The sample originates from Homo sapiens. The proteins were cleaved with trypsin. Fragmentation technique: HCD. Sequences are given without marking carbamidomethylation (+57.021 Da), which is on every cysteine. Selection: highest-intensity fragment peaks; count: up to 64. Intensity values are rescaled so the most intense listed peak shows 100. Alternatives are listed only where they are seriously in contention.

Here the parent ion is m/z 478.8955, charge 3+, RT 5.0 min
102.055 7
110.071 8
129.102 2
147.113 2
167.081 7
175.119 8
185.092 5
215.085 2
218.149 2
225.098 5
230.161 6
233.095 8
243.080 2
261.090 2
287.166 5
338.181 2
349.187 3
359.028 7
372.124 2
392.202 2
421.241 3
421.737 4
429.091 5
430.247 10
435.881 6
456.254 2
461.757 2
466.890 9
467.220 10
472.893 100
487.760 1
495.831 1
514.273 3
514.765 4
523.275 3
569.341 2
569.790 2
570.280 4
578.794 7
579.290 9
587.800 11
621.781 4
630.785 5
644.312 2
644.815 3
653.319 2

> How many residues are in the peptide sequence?
Residues: 11.

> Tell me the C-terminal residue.
Arginine (R)

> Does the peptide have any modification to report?
No, nothing to report.

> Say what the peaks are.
[(472.89, "p-H2O+++"), (587.80, "y9++"), (430.25, "y6++"), (579.29, "y9-NH3++"), (233.10, "a2"), (175.12, "y1"), (578.79, "y9-H2O++"), (102.06, "a1"), (435.88, "y10+++"), (230.16, "y3++"), (630.79, "b10++"), (514.77, "y8-NH3++"), (621.78, "b10-H2O++"), (421.74, "y6-NH3++"), (514.27, "y8-H2O++"), (349.19, "y8+++"), (523.28, "y8++"), (421.24, "y6-H2O++"), (644.82, "y10-H2O++ iso1"), (653.32, "y10++"), (644.31, "y10-H2O++"), (261.09, "b2"), (392.20, "y9+++"), (372.12, "b3-H2O"), (243.08, "b2-H2O"), (487.76, "y7++")]

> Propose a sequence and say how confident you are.
EMEADERDRKR
Confidence: 0.99